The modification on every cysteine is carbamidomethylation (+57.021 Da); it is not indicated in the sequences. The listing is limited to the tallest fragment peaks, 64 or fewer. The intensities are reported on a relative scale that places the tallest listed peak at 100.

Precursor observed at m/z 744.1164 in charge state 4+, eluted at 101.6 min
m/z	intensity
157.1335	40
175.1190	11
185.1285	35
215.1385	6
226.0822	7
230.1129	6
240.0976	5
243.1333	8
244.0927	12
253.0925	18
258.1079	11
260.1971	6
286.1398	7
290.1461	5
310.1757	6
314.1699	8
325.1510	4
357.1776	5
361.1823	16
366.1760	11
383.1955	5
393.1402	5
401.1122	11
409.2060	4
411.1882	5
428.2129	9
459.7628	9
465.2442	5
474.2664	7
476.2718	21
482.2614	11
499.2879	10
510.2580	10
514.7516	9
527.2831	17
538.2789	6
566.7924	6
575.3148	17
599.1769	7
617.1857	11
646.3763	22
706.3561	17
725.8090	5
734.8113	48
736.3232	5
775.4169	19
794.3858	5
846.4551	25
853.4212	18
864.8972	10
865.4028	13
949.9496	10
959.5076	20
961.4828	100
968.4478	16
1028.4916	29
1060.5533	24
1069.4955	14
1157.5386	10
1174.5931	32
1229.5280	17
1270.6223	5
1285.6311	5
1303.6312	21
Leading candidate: DHLKPQNLEGISNEQIEPHFEAHYK (prob. 0.90)
Modifications: none; Formula: C132H197N37O42; Error: -1.7 ppm; Cleavages seen: 10 of 24; Observed mass: 2972.436 Da; Residues whose order the peaks leave open: D1-H2, K4-E9, S12-Q15, P18-H19, F20-H23, Y24-K25
Fragment assignments:
157.1335	40	n/a
175.1190	11	n/a
185.1285	35	n/a
215.1385	6	n/a
226.0822	7	n/a
230.1129	6	n/a
240.0976	5	n/a
243.1333	8	n/a
244.0927	12	n/a
253.0925	18	b2
258.1079	11	n/a
260.1971	6	n/a
286.1398	7	n/a
290.1461	5	n/a
310.1757	6	y2
314.1699	8	n/a
325.1510	4	n/a
357.1776	5	n/a
361.1823	16	n/a
366.1760	11	b3
383.1955	5	n/a
393.1402	5	n/a
401.1122	11	n/a
409.2060	4	n/a
411.1882	5	n/a
428.2129	9	n/a
459.7628	9	n/a
465.2442	5	b8-NH3^2
474.2664	7	n/a
476.2718	21	n/a
482.2614	11	n/a
499.2879	10	n/a
510.2580	10	n/a
514.7516	9	y8^2
527.2831	17	n/a
538.2789	6	b9^2
566.7924	6	b10^2
575.3148	17	n/a
599.1769	7	n/a
617.1857	11	n/a
646.3763	22	n/a
706.3561	17	n/a
725.8090	5	n/a
734.8113	48	n/a
736.3232	5	n/a
775.4169	19	n/a
794.3858	5	y6
846.4551	25	n/a
853.4212	18	n/a
864.8972	10	y14^2
865.4028	13	y14^2 13C
949.9496	10	y16^2
959.5076	20	n/a
961.4828	100	n/a
968.4478	16	n/a
1028.4916	29	y8
1060.5533	24	n/a
1069.4955	14	n/a
1157.5386	10	y9
1174.5931	32	n/a
1229.5280	17	n/a
1270.6223	5	y10
1285.6311	5	n/a
1303.6312	21	n/a
Probable co-eluting peptide: QECTDFMTIADR (2+), giving y1 175.12, b2 258.11, y2 290.15, y3 361.18, y4 474.27, y5 575.31, y6 706.36, y7 853.42, y8 968.45, y9 1069.50, y10 1229.53

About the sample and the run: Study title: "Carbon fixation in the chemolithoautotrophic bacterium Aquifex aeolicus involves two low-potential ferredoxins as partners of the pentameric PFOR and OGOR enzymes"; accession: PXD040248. Biological source: Aquifex aeolicus. The protein sample was treated with trypsin for digestion. How were the spectra acquired? On Q Exactive, using HCD.